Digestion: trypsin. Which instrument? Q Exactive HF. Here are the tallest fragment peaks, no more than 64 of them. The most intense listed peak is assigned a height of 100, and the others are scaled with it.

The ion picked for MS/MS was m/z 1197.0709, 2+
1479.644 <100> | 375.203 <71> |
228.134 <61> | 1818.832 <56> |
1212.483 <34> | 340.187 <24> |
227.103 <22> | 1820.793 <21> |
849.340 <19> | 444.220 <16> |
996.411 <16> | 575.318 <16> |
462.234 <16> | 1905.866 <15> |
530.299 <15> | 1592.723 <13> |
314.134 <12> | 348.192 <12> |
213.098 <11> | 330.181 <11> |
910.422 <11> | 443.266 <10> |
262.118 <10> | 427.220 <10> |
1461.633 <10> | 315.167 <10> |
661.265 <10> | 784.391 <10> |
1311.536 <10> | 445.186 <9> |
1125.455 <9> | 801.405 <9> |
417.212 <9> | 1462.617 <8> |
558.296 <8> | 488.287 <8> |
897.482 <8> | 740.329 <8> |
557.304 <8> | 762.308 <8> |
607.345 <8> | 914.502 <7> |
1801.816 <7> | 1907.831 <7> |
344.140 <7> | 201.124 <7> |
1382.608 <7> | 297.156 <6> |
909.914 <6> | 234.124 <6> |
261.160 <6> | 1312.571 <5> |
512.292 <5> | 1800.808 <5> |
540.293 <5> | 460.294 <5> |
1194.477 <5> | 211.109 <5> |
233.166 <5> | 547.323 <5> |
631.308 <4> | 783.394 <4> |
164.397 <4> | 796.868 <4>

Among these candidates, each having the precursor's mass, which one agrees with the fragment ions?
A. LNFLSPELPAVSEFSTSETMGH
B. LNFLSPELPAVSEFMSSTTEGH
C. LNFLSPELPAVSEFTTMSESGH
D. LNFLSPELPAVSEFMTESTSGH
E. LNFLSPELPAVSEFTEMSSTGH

Result: A, LNFLSPELPAVSEFSTSETMGH. The b and y ion matches total 23 for A, 20 for B, 20 for C, 20 for D and 20 for E.

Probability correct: 0.99
Ions assigned: 213.098 y2+ | 344.140 y3+ | 445.186 y4+ | 661.265 y6+ | 762.308 y7+ | 849.340 y8+ | 996.411 y9+ | 1125.455 y10+ | 1212.483 y11+ | 1311.536 y12+ | 1479.644 y14+ | 740.329 y14++ | 1592.723 y15+ | 796.868 y15++ | 1818.832 y17+ | 909.914 y17++ | 1905.866 y18+ | 228.134 b2+ | 375.203 b3+ | 488.287 b4+ | 575.318 b5+ | 801.405 b7+ | 914.502 b8+ | 1194.477 y11-H2O+ | 1461.633 y14-H2O+ | 1800.808 y17-H2O+ | 211.109 b2-NH3+ | 557.304 b5-H2O+ | 558.296 b5-NH3+ | 783.394 b7-H2O+ | 784.391 b7-NH3+ | 897.482 b8-NH3+ | 460.294 a4+ | 547.323 a5+ | 201.124 int LS | 227.103 int PE | 233.166 int FL-CO | 234.124 int NF-CO | 261.160 int FL | 262.118 int NF | 314.134 int SPE | 330.181 int FLS-H2O | 340.187 int PEL | 348.192 int FLS | 427.220 int LSPE | 462.234 int NFLS | 607.345 int PELPAV | 631.308 int PAVSEF | 910.422 y17++ 13C | 1801.816 y17-H2O+ 13C